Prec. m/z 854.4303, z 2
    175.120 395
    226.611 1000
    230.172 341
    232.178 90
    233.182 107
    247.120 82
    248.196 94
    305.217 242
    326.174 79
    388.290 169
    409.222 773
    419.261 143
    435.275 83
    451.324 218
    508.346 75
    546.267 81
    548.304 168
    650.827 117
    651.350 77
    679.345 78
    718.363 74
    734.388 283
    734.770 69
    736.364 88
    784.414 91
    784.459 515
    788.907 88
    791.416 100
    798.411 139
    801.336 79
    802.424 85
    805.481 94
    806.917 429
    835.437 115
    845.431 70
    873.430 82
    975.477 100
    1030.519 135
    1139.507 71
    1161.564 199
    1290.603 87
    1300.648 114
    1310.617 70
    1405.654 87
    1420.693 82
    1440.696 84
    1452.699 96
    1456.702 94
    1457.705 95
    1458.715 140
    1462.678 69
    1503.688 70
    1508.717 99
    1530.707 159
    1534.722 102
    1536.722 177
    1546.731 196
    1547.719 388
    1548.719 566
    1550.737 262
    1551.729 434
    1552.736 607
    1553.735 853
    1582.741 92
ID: [TMTpro]-NEMGHTPLDYAR
Probability correct: 0.99
Monoisotopic mass: 1706.8371 Da | Precursor mass error: +5.2 ppm | Explained intensity: 21% | Bond coverage: 8 of 11 | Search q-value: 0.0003 | From protein: Mitochondrial disaggregase (Clpb, Q60649) | Protein positions: 266-277 | Observed mass: 1706.846 Da | Order not shown by the fragments: P7-D9, Y10-A11
Ion assignments:
    175.120 395 (y1)
    226.611 1000 (unknown)
    230.172 341 (unknown)
    232.178 90 (unknown)
    233.182 107 (unknown)
    247.120 82 (unknown)
    248.196 94 (unknown)
    305.217 242 (tag ion)
    326.174 79 (unknown)
    388.290 169 (unknown)
    409.222 773 (y3)
    419.261 143 (b1)
    435.275 83 (unknown)
    451.324 218 (unknown)
    508.346 75 (unknown)
    546.267 81 (unknown)
    548.304 168 (b2)
    650.827 117 (unknown)
    651.350 77 (a3)
    679.345 78 (b3)
    718.363 74 (b4-H2O)
    734.388 283 (y6)
    734.770 69 (unknown)
    736.364 88 (b4)
    784.414 91 (unknown)
    784.459 515 (unknown)
    788.907 88 (unknown)
    791.416 100 (unknown)
    798.411 139 (unknown)
    801.336 79 (unknown)
    802.424 85 (unknown)
    805.481 94 (unknown)
    806.917 429 (unknown)
    835.437 115 (y7)
    845.431 70 (precursor-H2O^2+)
    873.430 82 (b5)
    975.477 100 (unknown)
    1030.519 135 (unknown)
    1139.507 71 (unknown)
    1161.564 199 (unknown)
    1290.603 87 (unknown)
    1300.648 114 (unknown)
    1310.617 70 (unknown)
    1405.654 87 (unknown)
    1420.693 82 (unknown)
    1440.696 84 (unknown)
    1452.699 96 (unknown)
    1456.702 94 (unknown)
    1457.705 95 (unknown)
    1458.715 140 (unknown)
    1462.678 69 (unknown)
    1503.688 70 (unknown)
    1508.717 99 (unknown)
    1530.707 159 (unknown)
    1534.722 102 (unknown)
    1536.722 177 (unknown)
    1546.731 196 (unknown)
    1547.719 388 (unknown)
    1548.719 566 (unknown)
    1550.737 262 (unknown)
    1551.729 434 (unknown)
    1552.736 607 (unknown)
    1553.735 853 (unknown)
    1582.741 92 (unknown)

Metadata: The sample originates from Mus musculus. Conditions of this sample: run type: fraction series; material: neocortex; fraction: basic pH fraction 54. The protease used was trypsin. Mass spectrometer Orbitrap Exploris 480, fragmentation HCD.